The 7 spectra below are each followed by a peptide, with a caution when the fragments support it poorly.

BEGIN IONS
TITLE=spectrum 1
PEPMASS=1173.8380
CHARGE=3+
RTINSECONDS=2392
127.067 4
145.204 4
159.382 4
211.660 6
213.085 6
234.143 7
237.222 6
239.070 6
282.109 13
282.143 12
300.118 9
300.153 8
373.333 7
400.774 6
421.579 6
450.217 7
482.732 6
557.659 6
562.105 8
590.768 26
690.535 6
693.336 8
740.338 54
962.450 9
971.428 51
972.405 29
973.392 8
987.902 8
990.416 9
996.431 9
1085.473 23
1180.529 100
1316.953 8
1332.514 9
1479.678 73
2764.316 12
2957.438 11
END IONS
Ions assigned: y2 = 234.14, y4 = 450.22, y7 = 693.34, y10 = 996.43, y12 = 1180.53, y12++ = 590.77, y15 = 1479.68, y15++ = 740.34, y19++ = 971.43, y21++ = 1085.47, b13-NH3 = 1332.51, int(PD) = 213.09, int(PDS-H2O) = 282.11, int(PTT-H2O) = 282.14, int(PDS) = 300.12, int(PTT) = 300.15
Putative peptide: SNDSTEQNLSDGTPMPDSYPTTPSSTDAATSESK with an M+1 precursor
Chance of being right: 55%
Competing matches: other 45%

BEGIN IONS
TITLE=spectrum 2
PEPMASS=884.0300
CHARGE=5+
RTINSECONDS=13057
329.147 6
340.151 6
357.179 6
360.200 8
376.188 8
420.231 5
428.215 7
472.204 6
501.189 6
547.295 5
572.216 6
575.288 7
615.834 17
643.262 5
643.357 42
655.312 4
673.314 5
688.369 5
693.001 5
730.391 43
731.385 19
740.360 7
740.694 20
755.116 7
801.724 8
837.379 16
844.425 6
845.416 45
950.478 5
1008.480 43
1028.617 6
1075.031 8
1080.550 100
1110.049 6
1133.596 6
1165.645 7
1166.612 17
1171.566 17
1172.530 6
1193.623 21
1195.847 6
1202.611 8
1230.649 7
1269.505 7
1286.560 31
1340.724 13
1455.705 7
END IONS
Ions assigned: y3 = 360.20, y6 = 643.36, y7 = 730.39, y8 = 845.42, y9 = 1008.48, y10 = 1171.57, y11 = 1286.56, b17+++ = 655.31, b18+++ = 693.00, b20++ = 1110.05, b20+++ = 740.36, b22+++ = 801.72, b23+++ = 844.43, y7-NH3++ = 357.18, int(AQE) = 329.15, int(NELD) = 472.20, b20+++ 13C = 740.69
Putative peptide: HEAFESDLAAHQDRVEQIAAIAQELNELDYYDSPSVNAR with an M+1 precursor
Chance of being right: 85%
Competing matches: other 15%

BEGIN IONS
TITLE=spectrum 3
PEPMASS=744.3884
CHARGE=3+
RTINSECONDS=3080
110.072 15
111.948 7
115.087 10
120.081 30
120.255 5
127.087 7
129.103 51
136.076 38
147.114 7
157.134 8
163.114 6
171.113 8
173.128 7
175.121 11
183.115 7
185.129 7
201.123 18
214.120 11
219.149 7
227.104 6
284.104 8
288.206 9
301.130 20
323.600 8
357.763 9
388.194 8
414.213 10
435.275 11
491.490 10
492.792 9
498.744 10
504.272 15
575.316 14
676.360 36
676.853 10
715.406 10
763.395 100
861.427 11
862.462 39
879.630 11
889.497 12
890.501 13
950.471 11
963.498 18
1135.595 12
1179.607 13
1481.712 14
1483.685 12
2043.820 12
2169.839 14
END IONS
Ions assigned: y1 = 175.12, y2 = 288.21, y4 = 504.27, y5 = 575.32, y6 = 676.36, y7 = 763.40, y8 = 862.46, y9 = 963.50, y11 = 1179.61, b7 = 889.50, int(TV-CO) = 173.13, int(TV-H2O) = 183.12, int(TV) = 201.12, F immonium = 120.08, Y immonium = 136.08, b7 13C = 890.50
Putative peptide: KPFLQQFYSQ(deam)TVSTASELR
Chance of being right: 70%
Competing matches: KPFLQQFYSQTVSTASELR with an M+1 precursor 25%
Either deamidation, or the instrument picked a heavier isotope.

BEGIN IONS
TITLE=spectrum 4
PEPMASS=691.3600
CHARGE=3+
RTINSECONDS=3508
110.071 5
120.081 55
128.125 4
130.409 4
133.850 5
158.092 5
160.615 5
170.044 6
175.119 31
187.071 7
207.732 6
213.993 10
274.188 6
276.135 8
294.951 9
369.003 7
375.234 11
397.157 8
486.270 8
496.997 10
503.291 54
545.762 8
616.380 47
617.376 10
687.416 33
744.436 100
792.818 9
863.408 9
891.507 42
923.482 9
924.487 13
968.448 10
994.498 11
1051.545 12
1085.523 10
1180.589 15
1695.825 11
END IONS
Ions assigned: y1 = 175.12, y2 = 274.19, y3 = 375.23, y4 = 503.29, y5 = 616.38, y6 = 687.42, y7 = 744.44, y8 = 891.51, b9 = 923.48, b10 = 994.50, b11 = 1051.55, b12 = 1180.59, y1-NH3 = 158.09, y4-NH3 = 486.27, int(GE) = 187.07, int(FGA) = 276.14, H immonium = 110.07, F immonium = 120.08, b9 13C = 924.49
Putative peptide: VLFHPNSGAAGEFGALQTVR with an M+1 precursor
Chance of being right: 90%

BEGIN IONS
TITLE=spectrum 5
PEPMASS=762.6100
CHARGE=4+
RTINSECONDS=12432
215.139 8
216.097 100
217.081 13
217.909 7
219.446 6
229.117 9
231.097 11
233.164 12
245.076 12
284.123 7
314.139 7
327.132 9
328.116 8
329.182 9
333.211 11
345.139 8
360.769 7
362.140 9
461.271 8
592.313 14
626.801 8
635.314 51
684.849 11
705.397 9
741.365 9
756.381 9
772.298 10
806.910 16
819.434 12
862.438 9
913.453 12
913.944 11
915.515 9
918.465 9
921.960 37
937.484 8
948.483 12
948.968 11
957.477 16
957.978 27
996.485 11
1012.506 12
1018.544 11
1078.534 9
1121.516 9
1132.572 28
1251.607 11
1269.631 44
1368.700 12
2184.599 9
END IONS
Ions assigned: y3 = 333.21, y4 = 461.27, y5 = 592.31, y6 = 705.40, y7 = 819.43, y9 = 1018.54, y10 = 1132.57, y11 = 1269.63, y11++ = 635.31, y12 = 1368.70, y12++ = 684.85, y14++ = 806.91, y16++ = 921.96, y17++ = 957.48, b2 = 216.10, b3 = 329.18, y11-H2O = 1251.61, y11-NH3++ = 626.80, y15-H2O++ = 862.44, y16-NH3++ = 913.45, y17-H2O++ = 948.48, y17-NH3++ = 948.97, y18-H2O++ = 1012.51, b7-NH3 = 772.30, int(ES) = 217.08, int(TE) = 231.10, int(DE) = 245.08, int(SEQ) = 345.14, int(TEM) = 362.14, y17++ 13C = 957.98
Putative peptide: TNISDEESEQATEMLVHNAQNLMQSVK with an M+1 precursor
Chance of being right: 90%

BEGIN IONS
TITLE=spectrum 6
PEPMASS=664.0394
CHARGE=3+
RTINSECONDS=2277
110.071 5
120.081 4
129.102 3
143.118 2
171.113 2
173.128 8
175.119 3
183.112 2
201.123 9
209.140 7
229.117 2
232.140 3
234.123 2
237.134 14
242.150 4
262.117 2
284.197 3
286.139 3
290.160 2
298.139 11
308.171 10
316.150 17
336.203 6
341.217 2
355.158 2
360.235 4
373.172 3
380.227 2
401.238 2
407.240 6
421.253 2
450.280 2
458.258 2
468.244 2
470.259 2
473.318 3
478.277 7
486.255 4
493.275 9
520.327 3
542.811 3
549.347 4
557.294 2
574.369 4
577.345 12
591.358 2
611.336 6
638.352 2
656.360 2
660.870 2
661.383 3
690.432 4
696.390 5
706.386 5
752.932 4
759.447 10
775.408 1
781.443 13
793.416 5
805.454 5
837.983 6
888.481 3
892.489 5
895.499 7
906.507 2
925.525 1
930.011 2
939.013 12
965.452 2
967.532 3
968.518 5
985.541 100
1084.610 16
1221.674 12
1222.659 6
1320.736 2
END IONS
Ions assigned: y1 = 175.12, y2 = 232.14, y3 = 360.24, y4 = 473.32, y5 = 574.37, y7 = 759.45, y7++ = 380.23, y8 = 888.48, y9 = 985.54, y9++ = 493.28, y10 = 1084.61, y10++ = 542.81, y11 = 1221.67, y11++ = 611.34, y12 = 1320.74, y12++ = 660.87, y13++ = 696.39, y14++ = 752.93, y15++ = 781.44, y16++ = 837.98, y17++ = 895.50, y18++ = 939.01, b2 = 201.12, b3 = 316.15, b5 = 486.26, b9 = 906.51, y9-H2O = 967.53, y9-NH3 = 968.52, y18-H2O++ = 930.01, b2-H2O = 183.11, b3-H2O = 298.14, b5-H2O = 468.24, a2 = 173.13, a5 = 458.26, int(LG-CO) = 143.12, int(LG) = 171.11, int(VH-CO) = 209.14, int(DL) = 229.12, int(VH) = 237.13, int(GLA) = 242.15, int(LGL) = 284.20, int(DLG) = 286.14, int(AVH) = 308.17, int(VHV) = 336.20, int(GLAV) = 341.22, int(SDLG) = 373.17, int(AVHV) = 407.24, int(LAVH) = 421.25, H immonium = 110.07
Putative peptide: ISDLGLAVHVPEGQTIKGR
Chance of being right: 99%

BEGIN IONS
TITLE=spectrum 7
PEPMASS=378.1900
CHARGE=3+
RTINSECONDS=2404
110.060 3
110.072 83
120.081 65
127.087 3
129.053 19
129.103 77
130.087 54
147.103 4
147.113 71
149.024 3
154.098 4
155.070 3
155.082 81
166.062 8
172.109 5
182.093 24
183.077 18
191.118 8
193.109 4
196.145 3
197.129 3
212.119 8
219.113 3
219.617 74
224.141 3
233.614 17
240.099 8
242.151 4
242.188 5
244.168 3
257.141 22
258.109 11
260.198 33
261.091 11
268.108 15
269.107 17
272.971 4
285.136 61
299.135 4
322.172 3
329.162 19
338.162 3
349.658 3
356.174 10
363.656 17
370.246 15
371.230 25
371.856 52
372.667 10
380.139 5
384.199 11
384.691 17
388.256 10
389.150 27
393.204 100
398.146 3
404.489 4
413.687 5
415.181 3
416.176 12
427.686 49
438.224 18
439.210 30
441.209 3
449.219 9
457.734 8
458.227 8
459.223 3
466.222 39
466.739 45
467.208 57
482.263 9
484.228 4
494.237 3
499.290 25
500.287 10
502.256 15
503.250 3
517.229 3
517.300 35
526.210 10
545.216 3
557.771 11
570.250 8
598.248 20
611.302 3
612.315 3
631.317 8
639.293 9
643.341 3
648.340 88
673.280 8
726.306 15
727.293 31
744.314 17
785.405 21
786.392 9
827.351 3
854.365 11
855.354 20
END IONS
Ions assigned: y1 = 147.11, y2 = 260.20, y3 = 388.26, y4 = 517.30, y5 = 648.34, y6 = 785.41, y6++ = 393.20, y7++ = 466.74, y8++ = 502.26, b4 = 484.23, b6 = 744.31, y1-H2O = 129.10, y1-NH3 = 130.09, y2-H2O = 242.19, y3-H2O = 370.25, y3-NH3 = 371.23, y4-H2O = 499.29, y5-NH3 = 631.32, y6-H2O++ = 384.20, y6-NH3++ = 384.69, y7-H2O++ = 457.73, y7-NH3++ = 458.23, b2-H2O = 182.09, b2-NH3 = 183.08, b3-H2O = 329.16, b4-H2O = 466.22, b4-NH3 = 467.21, b4-H2O++ = 233.61, b5-NH3 = 598.25, b5-H2O++ = 299.14, b6-H2O = 726.31, b6-NH3 = 727.29, b6-H2O++ = 363.66, b7-H2O = 854.37, b7-NH3 = 855.35, b7-H2O++ = 427.69, a2 = 172.11, parent-H2O+++ = 371.86, int(AF-CO) = 191.12, int(AF) = 219.11, int(EQ-H2O) = 240.10, int(QL) = 242.15, int(FH-CO) = 257.14, int(EQ) = 258.11, int(ME) = 261.09, int(HM) = 269.11, int(FH) = 285.14, int(AFH) = 356.17, int(MEQ) = 389.15, int(FHM) = 416.18, int(HMEQ) = 526.21, int(FHME) = 545.22, H immonium = 110.07, F immonium = 120.08
Putative peptide: QAFHMEQLK with an M+1 precursor
Chance of being right: 90%

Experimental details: The sample was prepared from Homo sapiens. The proteins had been digested by trypsin. Acquired with HCD fragmentation.